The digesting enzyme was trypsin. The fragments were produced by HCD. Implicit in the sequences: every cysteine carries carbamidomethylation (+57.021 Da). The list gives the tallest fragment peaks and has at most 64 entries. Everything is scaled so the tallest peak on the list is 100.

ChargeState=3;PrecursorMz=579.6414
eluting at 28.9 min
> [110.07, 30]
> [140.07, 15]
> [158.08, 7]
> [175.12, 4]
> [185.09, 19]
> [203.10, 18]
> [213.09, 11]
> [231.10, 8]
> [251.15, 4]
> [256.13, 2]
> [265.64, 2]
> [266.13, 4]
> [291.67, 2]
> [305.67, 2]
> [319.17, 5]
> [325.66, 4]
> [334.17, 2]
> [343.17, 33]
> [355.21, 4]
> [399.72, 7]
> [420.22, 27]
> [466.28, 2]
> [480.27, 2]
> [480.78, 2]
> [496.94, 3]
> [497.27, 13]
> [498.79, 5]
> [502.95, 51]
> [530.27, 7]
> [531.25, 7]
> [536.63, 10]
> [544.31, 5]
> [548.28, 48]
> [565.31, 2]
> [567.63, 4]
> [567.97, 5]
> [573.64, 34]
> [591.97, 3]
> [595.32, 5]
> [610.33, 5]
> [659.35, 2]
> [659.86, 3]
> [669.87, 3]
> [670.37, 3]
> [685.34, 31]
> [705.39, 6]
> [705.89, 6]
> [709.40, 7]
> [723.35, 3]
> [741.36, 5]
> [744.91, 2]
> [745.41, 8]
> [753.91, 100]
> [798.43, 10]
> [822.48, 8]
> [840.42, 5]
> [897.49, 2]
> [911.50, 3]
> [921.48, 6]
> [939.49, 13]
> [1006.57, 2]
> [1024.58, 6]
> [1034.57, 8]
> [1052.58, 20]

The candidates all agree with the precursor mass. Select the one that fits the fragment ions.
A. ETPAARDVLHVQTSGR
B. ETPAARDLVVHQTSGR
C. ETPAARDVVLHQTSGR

ETPAARDVVLHQTSGR, labeled C. b and y ions with a match: 14 for A, 15 for B and 20 for C.

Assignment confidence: 0.99
Fragment matches: 175.12: y1; 319.17: y3; 420.22: y4; 548.28: y5; 685.34: y6; 343.17: y6^2+; 798.43: y7; 399.72: y7^2+; 897.49: y8; 498.79: y9^2+; 669.87: y12^2+; 705.39: y13^2+; 753.91: y14^2+; 502.95: y14^3+; 536.63: y15^3+; 231.10: b2; 741.36: b7; 840.42: b8; 939.49: b9; 1052.58: b10; 595.32: b11^2+; 659.35: b12^2+; 530.27: y5-H2O; 531.25: y5-NH3; 265.64: y5-H2O^2+; 334.17: y6-H2O^2+; 744.91: y14-H2O^2+; 745.41: y14-NH3^2+; 213.09: b2-H2O; 723.35: b7-H2O; 921.48: b9-H2O; 1034.57: b10-H2O; 203.10: a2; 911.50: a9; 1024.58: a10; 573.64: precursor-H2O^3+; 251.15: int. LH; 266.13: int. HQ; 610.33: int. PAARDV; 110.07: Imm-H; 659.86: b12^2+ 13C; 670.37: y12^2+ 13C; 705.89: y13^2+ 13C